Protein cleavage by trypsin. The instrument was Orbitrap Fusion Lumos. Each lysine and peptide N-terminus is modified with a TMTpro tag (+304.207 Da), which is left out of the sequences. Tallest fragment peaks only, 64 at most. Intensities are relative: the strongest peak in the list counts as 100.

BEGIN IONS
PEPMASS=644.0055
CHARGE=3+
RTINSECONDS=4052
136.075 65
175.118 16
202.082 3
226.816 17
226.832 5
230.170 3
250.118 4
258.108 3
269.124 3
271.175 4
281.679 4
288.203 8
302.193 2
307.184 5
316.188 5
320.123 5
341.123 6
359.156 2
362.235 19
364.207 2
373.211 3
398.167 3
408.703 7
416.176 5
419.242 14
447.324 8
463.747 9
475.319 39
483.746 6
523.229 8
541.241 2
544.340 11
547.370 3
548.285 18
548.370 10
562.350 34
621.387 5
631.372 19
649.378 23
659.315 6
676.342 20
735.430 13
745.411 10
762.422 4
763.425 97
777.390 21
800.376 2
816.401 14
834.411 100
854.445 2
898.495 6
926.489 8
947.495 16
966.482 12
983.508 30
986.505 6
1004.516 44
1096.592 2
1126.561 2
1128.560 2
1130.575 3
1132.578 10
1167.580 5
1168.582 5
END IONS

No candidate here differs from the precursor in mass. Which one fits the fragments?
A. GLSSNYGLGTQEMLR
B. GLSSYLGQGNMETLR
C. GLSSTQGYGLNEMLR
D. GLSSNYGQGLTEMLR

Option A: GLSSNYGLGTQEMLR.

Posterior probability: 0.99
Peak annotations: [(136.08, "Y immonium"), (175.12, "y1"), (202.08, "int SN"), (258.11, "int QE"), (271.18, "y2-NH3"), (288.20, "y2"), (359.16, "int TQE"), (362.24, "b1"), (408.70, "y7-H2O²⁺"), (416.18, "int GTQE"), (419.24, "y3"), (447.32, "a2"), (475.32, "b2"), (544.34, "b3-H2O"), (548.29, "y4"), (562.35, "b3"), (621.39, "a4"), (631.37, "b4-H2O"), (649.38, "b4"), (659.32, "y5-NH3"), (676.34, "y5"), (735.43, "a5"), (745.41, "b5-H2O"), (763.43, "b5"), (777.39, "y6"), (816.40, "y7-H2O"), (834.41, "y7"), (898.50, "a6"), (926.49, "b6"), (947.50, "y8"), (966.48, "b7-NH3"), (983.51, "b7"), (986.51, "y9-H2O"), (1004.52, "y9"), (1096.59, "b8"), (1167.58, "y10"), (1168.58, "y10+i")]